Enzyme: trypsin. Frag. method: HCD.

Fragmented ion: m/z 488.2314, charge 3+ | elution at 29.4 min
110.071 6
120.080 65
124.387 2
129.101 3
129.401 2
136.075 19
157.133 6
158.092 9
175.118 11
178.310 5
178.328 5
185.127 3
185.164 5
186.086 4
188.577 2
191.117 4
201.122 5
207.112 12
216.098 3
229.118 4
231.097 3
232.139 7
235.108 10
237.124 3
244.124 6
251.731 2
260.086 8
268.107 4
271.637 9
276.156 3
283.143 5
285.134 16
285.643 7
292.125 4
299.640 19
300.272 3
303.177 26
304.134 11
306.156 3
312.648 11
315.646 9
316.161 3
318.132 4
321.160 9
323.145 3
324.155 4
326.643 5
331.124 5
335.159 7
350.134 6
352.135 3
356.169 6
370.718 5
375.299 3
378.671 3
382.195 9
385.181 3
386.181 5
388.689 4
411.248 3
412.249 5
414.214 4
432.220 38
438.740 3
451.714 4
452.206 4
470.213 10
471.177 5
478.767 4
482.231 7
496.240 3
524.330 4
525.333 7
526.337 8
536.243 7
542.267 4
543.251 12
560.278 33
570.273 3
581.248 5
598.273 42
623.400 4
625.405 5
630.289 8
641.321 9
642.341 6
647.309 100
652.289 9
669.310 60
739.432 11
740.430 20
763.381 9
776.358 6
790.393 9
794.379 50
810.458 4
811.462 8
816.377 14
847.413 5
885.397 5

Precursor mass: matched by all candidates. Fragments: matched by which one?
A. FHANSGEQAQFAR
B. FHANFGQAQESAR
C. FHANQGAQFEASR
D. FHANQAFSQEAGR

FHANQAFSQEAGR, choice D. Ion types: b and y; matched: 4 for A, 4 for B, 6 for C and 17 for D.

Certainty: 99%
Fragment annotation: 175.118 is y1+, 232.139 is y2+, 303.177 is y3+, 432.220 is y4+, 560.278 is y5+, 647.309 is y6+, 324.155 is y6++, 794.379 is y7+, 285.134 is b2+, 356.169 is b3+, 470.213 is b4+, 598.273 is b5+, 299.640 is b5++, 669.310 is b6+, 335.159 is b6++, 816.377 is b7+, 452.206 is b8++, 158.092 is y1-NH3+, 414.214 is y4-H2O+, 542.267 is y5-H2O+, 543.251 is y5-NH3+, 271.637 is y5-H2O++, 630.289 is y6-NH3+, 315.646 is y6-NH3++, 776.358 is y7-H2O+, 388.689 is y7-H2O++, 847.413 is y8-H2O+, 581.248 is b5-NH3+, 652.289 is b6-NH3+, 326.643 is b6-NH3++, 885.397 is b8-H2O+, 570.273 is a5+, 482.231 is p-H2O+++, 186.086 is internal AN, 207.112 is internal FS-CO, 216.098 is internal SQ, 235.108 is internal FS, 323.145 is internal HAN, 385.181 is internal ANQA, 110.071 is imm(H), 120.080 is imm(F)